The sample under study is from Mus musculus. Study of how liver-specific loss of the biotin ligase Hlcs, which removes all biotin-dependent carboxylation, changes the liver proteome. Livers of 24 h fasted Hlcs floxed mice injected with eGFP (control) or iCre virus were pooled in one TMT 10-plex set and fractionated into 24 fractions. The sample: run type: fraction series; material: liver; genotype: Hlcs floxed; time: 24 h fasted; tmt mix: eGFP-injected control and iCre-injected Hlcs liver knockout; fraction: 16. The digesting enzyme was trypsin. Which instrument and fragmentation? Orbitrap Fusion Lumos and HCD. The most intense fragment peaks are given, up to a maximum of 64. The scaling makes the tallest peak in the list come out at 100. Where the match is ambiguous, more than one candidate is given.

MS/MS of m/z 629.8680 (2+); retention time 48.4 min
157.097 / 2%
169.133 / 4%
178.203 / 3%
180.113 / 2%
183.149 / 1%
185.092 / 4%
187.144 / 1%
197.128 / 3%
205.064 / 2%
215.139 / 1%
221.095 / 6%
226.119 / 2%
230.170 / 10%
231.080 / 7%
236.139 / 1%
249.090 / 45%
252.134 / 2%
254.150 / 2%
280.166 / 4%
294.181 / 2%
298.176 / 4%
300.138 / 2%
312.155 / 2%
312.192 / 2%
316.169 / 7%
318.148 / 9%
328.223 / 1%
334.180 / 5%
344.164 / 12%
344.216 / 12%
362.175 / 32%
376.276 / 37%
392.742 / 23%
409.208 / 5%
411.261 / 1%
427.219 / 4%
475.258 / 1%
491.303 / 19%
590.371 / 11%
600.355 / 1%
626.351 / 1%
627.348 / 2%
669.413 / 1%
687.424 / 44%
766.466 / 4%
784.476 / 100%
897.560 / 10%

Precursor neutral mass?
1257.721 Da, obtained as 2 × (m/z − 1.00728).

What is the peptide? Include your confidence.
{"M(ox)TILPPVDK(tmt)": "99%"}

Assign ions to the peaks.
784.476 -> y5; 249.090 -> b2; 687.424 -> y4; 376.276 -> y1; 362.175 -> b3; 392.742 -> y5++; 491.303 -> y2; 344.216 -> y4++; 344.164 -> b3-H2O; 590.371 -> y3; 897.560 -> y6; 230.170 -> cleaved tag; 231.080 -> b2-H2O; 221.095 -> a2; 409.208 -> internal PPVD; 334.180 -> a3; 766.466 -> y5-H2O; 298.176 -> b3-CH4SO; 169.133 -> internal PV-CO; 185.092 -> b2-CH4SO; 197.128 -> internal PV; 294.181 -> internal PPV; 312.155 -> internal PVD; 411.261 -> b4-CH4SO; 215.139 -> internal TI; 328.223 -> internal TIL; 187.144 -> internal TI-CO; 669.413 -> y4-H2O; 475.258 -> b4

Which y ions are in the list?
y1, y2, y3, y4, y5 and y6.